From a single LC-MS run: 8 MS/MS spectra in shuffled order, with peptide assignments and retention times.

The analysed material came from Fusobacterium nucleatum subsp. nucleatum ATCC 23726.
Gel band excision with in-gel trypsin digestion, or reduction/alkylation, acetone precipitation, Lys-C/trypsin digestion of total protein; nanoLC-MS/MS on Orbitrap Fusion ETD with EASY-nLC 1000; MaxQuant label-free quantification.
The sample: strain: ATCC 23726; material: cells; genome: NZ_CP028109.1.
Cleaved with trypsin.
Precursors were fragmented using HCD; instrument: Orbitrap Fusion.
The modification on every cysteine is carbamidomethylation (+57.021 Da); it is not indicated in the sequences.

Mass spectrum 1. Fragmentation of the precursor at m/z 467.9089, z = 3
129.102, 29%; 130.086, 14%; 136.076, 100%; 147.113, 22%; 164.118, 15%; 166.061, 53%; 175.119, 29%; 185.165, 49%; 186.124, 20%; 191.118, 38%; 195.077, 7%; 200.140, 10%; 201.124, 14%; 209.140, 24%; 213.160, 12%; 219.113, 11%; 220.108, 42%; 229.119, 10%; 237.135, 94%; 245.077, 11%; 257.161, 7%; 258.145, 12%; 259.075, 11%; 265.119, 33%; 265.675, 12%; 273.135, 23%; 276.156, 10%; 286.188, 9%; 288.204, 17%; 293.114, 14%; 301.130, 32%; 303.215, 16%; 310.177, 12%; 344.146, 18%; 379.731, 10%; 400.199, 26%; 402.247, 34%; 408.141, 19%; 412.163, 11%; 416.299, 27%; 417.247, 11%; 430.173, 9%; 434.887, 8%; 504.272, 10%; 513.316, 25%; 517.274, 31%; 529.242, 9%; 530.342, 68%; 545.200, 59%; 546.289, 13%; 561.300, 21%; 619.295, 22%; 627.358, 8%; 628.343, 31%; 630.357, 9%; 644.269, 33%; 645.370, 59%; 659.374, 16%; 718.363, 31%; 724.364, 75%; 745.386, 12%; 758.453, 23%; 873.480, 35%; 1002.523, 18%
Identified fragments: 147.113 -> y1 +K; 303.215 -> y2 +R; 416.299 -> y3 +L; 530.342 -> y4 +N; 265.675 -> y4++; 645.370 -> y5 +D; 758.453 -> y6 +L; 379.731 -> y6++; 873.480 -> y7 +D; 1002.523 -> y8 +E; 434.887 -> y10+++ +HY; 237.135 -> b2 +VH; 400.199 -> b3 +Y; 529.242 -> b4 +E; 644.269 -> b5 +D; 129.102 -> y1-H2O; 130.086 -> y1-NH3; 286.188 -> y2-NH3; 200.140 -> y3-NH3++; 513.316 -> y4-NH3; 257.161 -> y4-NH3++; 627.358 -> y5-H2O; 628.343 -> y5-NH3; 209.140 -> a2; 201.124 -> int. DL-CO; 229.119 -> int. DL; 245.077 -> int. ED; 265.119 -> int. YE-CO; 273.135 -> int. HY-CO; 293.114 -> int. YE; 301.130 -> int. HY; 344.146 -> int. DLD; 408.141 -> int. YED; 412.163 -> int. HYE-H2O; 430.173 -> int. HYE; 545.200 -> int. HYED; 136.076 -> Imm-Y
Hits:
1. VHYEDLDNLRK (prob. 0.99)
Elution time: 54.4 minutes

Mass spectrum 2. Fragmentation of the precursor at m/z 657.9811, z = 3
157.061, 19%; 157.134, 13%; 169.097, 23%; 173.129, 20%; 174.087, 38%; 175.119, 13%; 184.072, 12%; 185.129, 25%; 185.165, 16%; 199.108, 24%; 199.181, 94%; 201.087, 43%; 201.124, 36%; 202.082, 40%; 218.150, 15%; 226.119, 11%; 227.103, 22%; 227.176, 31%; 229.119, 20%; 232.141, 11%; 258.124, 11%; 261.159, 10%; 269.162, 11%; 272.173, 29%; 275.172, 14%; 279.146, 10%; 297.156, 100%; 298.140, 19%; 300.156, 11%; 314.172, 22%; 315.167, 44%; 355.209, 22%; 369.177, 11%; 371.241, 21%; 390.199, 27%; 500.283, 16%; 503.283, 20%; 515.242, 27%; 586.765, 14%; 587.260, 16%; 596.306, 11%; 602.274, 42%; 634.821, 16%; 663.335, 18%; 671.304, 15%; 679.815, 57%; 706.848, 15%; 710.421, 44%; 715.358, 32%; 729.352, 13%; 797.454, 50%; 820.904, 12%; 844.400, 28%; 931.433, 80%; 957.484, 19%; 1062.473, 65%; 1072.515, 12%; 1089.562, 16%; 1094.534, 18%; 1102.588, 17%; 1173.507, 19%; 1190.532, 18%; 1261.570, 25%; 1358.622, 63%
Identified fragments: 218.150 -> y2 +AK; 355.209 -> y3 +H; 258.124 -> y4++ +C; 602.274 -> y5 +S; 715.358 -> y6 +L; 844.400 -> y7 +E; 931.433 -> y8 +S; 1062.473 -> y9 +M; 1190.532 -> y10 +Q; 1261.570 -> y11 +A; 1358.622 -> y12 +P; 679.815 -> y12++; 729.352 -> y13++ +V; 202.082 -> b2 +NS; 315.167 -> b3 +L; 515.242 -> b5 +AE; 201.124 -> y2-NH3; 1173.507 -> y10-NH3; 586.765 -> y10-H2O++; 587.260 -> y10-NH3++; 671.304 -> y12-NH3++; 184.072 -> b2-H2O; 297.156 -> b3-H2O; 298.140 -> b3-NH3; 369.177 -> b4-NH3; 596.306 -> b6-H2O; 174.087 -> a2; 157.134 -> int. LA-CO; 169.097 -> int. PA; 185.129 -> int. LA; 201.087 -> int. AE; 229.119 -> int. EV; 300.156 -> int. AEV; 314.172 -> int. LAE
Hits:
1. NSLAEVPAQMSELSCHAK (prob. 0.99)
Elution time: 78.5 minutes

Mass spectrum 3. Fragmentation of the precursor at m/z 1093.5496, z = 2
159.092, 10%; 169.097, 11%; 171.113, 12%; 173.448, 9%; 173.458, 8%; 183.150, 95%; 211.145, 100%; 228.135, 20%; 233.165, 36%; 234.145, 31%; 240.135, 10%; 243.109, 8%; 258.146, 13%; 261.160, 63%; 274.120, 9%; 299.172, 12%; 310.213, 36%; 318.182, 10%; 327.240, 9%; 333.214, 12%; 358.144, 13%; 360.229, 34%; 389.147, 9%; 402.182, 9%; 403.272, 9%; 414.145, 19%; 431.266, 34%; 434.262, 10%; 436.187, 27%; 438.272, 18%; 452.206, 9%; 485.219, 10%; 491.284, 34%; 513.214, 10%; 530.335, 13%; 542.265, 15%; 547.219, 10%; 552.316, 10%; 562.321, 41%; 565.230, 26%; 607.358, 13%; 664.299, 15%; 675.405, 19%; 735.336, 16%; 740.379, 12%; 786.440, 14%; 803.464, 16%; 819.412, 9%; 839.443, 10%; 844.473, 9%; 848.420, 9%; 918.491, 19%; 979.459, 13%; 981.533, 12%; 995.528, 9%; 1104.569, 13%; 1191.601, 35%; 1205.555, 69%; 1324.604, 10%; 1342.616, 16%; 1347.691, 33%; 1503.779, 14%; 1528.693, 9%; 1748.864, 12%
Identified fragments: 436.187 -> y3 +CEK; 565.230 -> y4 +E; 664.299 -> y5 +V; 735.336 -> y6 +A; 848.420 -> y7 +L; 979.459 -> y8 +M; 1205.555 -> y10 +PE; 1342.616 -> y11 +H; 1528.693 -> y12 +W; 261.160 -> b2 +FL; 360.229 -> b3 +V; 431.266 -> b4 +A; 530.335 -> b5 +V; 844.473 -> b7 +QW; 981.533 -> b8 +H; 258.146 -> y2-H2O; 547.219 -> y4-H2O; 1324.604 -> y11-H2O; 233.165 -> a2; 403.272 -> a4; 299.172 -> int. AVQ; 358.144 -> int. PEM; 389.147 -> int. VEC; 452.206 -> int. QWH; 542.265 -> int. PEMLA; 159.092 -> Imm-W
Hits:
1. FLVAVQWHPEMLAVECEK (prob. 0.90)
Elution time: 106.9 minutes

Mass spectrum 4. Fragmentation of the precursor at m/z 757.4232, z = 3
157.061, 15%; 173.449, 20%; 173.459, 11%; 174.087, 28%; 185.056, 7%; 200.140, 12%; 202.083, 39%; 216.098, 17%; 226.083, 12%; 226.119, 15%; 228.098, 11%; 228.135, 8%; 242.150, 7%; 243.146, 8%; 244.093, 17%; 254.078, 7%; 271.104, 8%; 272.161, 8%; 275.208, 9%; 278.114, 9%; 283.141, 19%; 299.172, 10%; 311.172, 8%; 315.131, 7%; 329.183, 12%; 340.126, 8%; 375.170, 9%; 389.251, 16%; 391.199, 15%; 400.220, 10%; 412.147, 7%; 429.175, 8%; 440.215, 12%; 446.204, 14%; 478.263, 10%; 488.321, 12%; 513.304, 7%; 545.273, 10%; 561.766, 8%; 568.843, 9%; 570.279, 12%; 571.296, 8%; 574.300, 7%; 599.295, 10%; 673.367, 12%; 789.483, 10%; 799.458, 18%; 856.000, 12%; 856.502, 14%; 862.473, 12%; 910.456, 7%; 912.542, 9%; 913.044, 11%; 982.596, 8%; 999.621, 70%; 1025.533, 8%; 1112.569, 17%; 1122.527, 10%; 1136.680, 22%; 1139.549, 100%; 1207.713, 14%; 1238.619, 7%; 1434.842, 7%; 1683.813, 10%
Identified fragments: 275.208 -> y2 +KK; 389.251 -> y3 +N; 488.321 -> y4 +V; 789.483 -> y7 +TSI; 999.621 -> y9 +PI; 1136.680 -> y10 +H; 568.843 -> y10++; 1207.713 -> y11 +A; 1434.842 -> y13 +NL; 799.458 -> y14++ +Y; 856.000 -> y15++ +L; 912.542 -> y16++ +L; 202.083 -> b2 +NS; 982.596 -> y9-NH3; 185.056 -> b2-NH3; 271.104 -> b3-H2O; 429.175 -> b5-H2O; 174.087 -> a2; 272.161 -> int. SAL; 299.172 -> int. NLA; 391.199 -> int. LYN; 856.502 -> y15++ isotope; 913.044 -> y16++ isotope
Hits:
1. NSSSALLYNLAHPITSIVNKK (prob. 0.99)
Elution time: 102.4 minutes

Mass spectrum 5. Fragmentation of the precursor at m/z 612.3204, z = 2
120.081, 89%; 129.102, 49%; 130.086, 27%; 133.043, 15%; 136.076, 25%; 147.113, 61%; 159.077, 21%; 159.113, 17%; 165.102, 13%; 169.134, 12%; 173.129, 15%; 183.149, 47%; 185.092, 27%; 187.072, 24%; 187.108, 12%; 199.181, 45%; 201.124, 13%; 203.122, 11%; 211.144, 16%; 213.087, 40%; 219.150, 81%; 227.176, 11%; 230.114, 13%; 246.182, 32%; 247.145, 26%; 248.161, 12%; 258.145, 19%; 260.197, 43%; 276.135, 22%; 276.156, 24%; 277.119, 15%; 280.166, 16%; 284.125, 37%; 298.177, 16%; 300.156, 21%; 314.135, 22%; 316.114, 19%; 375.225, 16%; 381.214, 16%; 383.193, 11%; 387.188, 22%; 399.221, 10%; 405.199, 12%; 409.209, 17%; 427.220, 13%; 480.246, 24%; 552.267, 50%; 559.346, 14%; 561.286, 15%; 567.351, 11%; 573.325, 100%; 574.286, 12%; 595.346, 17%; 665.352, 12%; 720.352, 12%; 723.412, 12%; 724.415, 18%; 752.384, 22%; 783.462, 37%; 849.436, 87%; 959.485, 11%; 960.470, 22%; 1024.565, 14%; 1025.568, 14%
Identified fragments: 147.113 -> y1 +K; 276.156 -> y2 +E; 405.199 -> y3 +E; 552.267 -> y4 +F; 665.352 -> y5 +I; 752.384 -> y6 +S; 849.436 -> y7 +P; 247.145 -> b2 +VF; 129.102 -> y1-H2O; 130.086 -> y1-NH3; 258.145 -> y2-H2O; 387.188 -> y3-H2O; 959.485 -> y8-H2O; 960.470 -> y8-NH3; 480.246 -> y8-H2O++; 219.150 -> a2; 280.166 -> int. PSI-H2O; 298.177 -> int. PSI; 574.286 -> int. PSIFE; 120.081 -> Imm-F
Hits:
1. VFQPSIFEEK (prob. 0.99)
Elution time: 82.4 minutes

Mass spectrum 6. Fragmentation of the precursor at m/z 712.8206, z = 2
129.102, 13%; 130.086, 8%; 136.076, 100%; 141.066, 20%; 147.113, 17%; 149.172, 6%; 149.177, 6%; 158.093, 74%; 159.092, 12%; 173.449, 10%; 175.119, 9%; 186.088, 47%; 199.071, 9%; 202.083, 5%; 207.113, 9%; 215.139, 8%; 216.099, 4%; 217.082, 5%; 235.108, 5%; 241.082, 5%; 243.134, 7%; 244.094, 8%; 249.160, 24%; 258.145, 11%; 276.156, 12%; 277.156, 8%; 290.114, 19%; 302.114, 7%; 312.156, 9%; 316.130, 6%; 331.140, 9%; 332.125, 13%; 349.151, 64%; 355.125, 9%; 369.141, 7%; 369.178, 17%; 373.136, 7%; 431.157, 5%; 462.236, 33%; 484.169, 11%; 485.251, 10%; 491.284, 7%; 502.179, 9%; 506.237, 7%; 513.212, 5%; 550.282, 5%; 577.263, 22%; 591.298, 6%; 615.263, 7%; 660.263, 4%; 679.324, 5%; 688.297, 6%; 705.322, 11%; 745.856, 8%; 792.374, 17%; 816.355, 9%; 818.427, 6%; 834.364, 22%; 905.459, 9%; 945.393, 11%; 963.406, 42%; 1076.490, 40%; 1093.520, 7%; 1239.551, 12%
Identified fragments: 147.113 -> y1 +K; 276.156 -> y2 +E; 577.263 -> y4 +DW; 705.322 -> y5 +Q; 834.364 -> y6 +E; 1076.490 -> y8 +LE; 1239.551 -> y9 +Y; 186.088 -> b2 +NA; 349.151 -> b3 +Y; 462.236 -> b4 +L; 963.406 -> b8; 129.102 -> y1-H2O; 130.086 -> y1-NH3; 258.145 -> y2-H2O; 688.297 -> y5-NH3; 816.355 -> y6-H2O; 331.140 -> b3-H2O; 332.125 -> b3-NH3; 945.393 -> b8-H2O; 158.093 -> a2; 207.113 -> int. AY-CO; 215.139 -> int. LE-CO; 216.099 -> int. QD-CO; 235.108 -> int. AY; 243.134 -> int. LE; 244.094 -> int. QD; 249.160 -> int. YL-CO; 277.156 -> int. YL; 302.114 -> int. DW; 316.130 -> int. WE; 355.125 -> int. EQD-H2O; 373.136 -> int. EQD; 431.157 -> int. DWE; 502.179 -> int. EEQD; 136.076 -> Imm-Y; 159.092 -> Imm-W
Hits:
1. NAYLEEQDWEK (prob. 0.99)
Another precursor seems to contribute: ESLGMLGEDSGTVK [z=2] - 217.082 -> b2; 491.284 -> y5; 792.374 -> y8; 905.459 -> y9; 1093.520 -> y11
Elution time: 69.5 minutes

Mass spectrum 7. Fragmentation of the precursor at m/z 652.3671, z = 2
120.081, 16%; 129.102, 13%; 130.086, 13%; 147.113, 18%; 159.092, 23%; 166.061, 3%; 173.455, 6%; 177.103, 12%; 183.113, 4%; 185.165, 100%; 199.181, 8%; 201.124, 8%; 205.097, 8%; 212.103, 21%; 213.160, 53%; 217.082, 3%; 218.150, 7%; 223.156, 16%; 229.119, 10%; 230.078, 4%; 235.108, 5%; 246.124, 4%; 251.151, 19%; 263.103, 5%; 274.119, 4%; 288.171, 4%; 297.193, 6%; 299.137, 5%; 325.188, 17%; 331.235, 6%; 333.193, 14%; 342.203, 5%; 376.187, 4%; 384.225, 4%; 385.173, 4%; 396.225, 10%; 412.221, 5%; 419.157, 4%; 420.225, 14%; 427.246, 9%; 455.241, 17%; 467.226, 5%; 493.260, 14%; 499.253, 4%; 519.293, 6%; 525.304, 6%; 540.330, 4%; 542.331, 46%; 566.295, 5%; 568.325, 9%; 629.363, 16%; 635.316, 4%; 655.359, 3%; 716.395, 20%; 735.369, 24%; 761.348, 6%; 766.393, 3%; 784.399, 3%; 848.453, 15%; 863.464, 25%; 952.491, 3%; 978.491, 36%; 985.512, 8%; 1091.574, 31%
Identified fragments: 147.113 -> y1 +K; 218.150 -> y2 +A; 331.235 -> y3 +I; 542.331 -> y5 +PN; 629.363 -> y6 +S; 716.395 -> y7 +S; 863.464 -> y8 +F; 978.491 -> y9 +D; 1091.574 -> y10 +I; 213.160 -> b2 +VI; 129.102 -> y1-H2O; 130.086 -> y1-NH3; 201.124 -> y2-NH3; 525.304 -> y5-NH3; 185.165 -> a2; 212.103 -> int. PN; 229.119 -> int. ID; 235.108 -> int. FS; 263.103 -> int. DF; 299.137 -> int. SPN; 325.188 -> int. PNI; 342.203 -> int. IID; 376.187 -> int. IDF; 396.225 -> int. PNIA; 412.221 -> int. SPNI; 120.081 -> Imm-F
Hits:
1. VIIDFSSPNIAK (prob. 0.99)
Another precursor seems to contribute: GFIHISEVSWK [z=2] - 205.097 -> b2; 333.193 -> y2; 420.225 -> y3; 455.241 -> b4; 519.293 -> y4; 568.325 -> b5; 655.359 -> b6; 735.369 -> y6; 784.399 -> b7; 848.453 -> y7; 985.512 -> y8
Elution time: 85.9 minutes

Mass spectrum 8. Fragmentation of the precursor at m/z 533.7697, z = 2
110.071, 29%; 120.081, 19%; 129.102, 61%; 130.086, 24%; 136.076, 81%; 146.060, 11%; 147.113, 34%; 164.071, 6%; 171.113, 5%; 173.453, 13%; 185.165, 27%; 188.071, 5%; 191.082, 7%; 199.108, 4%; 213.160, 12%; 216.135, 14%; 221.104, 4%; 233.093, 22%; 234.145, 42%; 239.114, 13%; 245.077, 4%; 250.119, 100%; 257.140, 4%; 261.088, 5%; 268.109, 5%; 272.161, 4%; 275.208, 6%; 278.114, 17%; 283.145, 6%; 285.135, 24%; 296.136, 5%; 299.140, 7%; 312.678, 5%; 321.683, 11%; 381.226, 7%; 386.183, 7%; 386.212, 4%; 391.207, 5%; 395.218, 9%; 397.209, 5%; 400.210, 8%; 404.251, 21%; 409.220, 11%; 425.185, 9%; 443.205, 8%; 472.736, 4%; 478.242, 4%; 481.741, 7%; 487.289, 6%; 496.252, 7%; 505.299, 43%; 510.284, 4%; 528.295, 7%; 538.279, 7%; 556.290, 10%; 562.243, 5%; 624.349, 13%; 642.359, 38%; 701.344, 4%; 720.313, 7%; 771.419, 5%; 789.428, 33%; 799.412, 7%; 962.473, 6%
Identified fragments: 147.113 -> y1 +K; 234.145 -> y2 +S; 404.251 -> y4 +GI; 505.299 -> y5 +T; 642.359 -> y6 +H; 321.683 -> y6++; 789.428 -> y7 +F; 395.218 -> y7++; 278.114 -> b2 +NY; 425.185 -> b3 +F; 562.243 -> b4 +H; 720.313 -> b6 +TG; 129.102 -> y1-H2O; 130.086 -> y1-NH3; 216.135 -> y2-H2O; 487.289 -> y5-H2O; 624.349 -> y6-H2O; 312.678 -> y6-H2O++; 771.419 -> y7-H2O; 386.212 -> y7-H2O++; 261.088 -> b2-NH3; 250.119 -> a2; 171.113 -> int. GI; 221.104 -> int. HT-H2O; 239.114 -> int. HT; 257.140 -> int. FH-CO; 272.161 -> int. TGI; 285.135 -> int. FH; 296.136 -> int. HTG; 386.183 -> int. FHT; 409.220 -> int. HTGI; 443.205 -> int. FHTG; 110.071 -> Imm-H; 120.081 -> Imm-F; 136.076 -> Imm-Y
Hits:
1. NYFHTGISK (prob. 0.99)
Elution time: 48.9 minutes